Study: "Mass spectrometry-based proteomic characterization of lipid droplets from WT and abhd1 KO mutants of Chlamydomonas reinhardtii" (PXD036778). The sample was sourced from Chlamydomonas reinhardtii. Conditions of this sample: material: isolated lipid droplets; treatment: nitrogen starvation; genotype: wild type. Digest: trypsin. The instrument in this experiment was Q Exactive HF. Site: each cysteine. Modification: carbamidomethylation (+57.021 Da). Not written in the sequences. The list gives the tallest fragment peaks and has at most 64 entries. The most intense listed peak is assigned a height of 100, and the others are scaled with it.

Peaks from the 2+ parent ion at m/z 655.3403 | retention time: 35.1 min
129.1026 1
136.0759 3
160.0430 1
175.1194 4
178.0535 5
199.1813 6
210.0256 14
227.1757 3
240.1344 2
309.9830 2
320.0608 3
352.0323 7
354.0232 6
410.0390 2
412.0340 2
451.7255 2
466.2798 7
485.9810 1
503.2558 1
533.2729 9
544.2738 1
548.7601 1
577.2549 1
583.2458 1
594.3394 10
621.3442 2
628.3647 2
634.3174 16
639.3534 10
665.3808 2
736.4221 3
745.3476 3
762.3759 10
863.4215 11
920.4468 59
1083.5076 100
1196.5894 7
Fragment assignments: 136.0759 [Imm-Y], 175.1194 [y1], 199.1813 [a2], 227.1757 [b2], 451.7255 [y9-18^2], 533.2729 [y5], 634.3174 [y6], 745.3476 [y7-17], 762.3759 [y7], 863.4215 [y8], 920.4468 [y9], 1083.5076 [y10], 1196.5894 [y11]
Best match: ILYGTQTGTAER (99%)
Calculated monoisotopic mass: 1308.6674 Da
Precursor error: -1.0 ppm
Organism: Chlamydomonas reinhardtii